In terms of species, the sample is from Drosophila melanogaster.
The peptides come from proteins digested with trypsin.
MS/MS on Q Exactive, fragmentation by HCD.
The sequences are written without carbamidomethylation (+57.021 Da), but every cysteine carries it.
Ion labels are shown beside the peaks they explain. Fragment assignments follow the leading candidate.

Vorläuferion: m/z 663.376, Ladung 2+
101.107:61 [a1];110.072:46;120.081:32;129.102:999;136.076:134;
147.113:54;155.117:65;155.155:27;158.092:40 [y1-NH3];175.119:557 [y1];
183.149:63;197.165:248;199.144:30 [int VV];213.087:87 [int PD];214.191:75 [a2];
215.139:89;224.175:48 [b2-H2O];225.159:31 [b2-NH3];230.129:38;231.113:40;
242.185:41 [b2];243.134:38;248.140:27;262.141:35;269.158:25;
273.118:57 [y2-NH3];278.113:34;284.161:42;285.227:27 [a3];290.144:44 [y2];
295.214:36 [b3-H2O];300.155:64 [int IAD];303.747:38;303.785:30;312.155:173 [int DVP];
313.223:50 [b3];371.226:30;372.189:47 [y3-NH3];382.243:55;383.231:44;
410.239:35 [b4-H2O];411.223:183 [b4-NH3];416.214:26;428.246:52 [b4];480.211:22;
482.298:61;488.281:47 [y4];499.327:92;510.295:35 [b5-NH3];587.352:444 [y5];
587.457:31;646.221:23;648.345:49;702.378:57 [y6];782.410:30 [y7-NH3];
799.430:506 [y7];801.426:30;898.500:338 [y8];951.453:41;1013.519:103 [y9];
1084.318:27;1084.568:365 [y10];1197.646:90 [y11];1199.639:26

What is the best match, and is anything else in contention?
{"KIADVPDVVVDR": 0.99}

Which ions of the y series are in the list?
y1, y2, y4, y5, y6, y7, y8, y9, y10 and y11.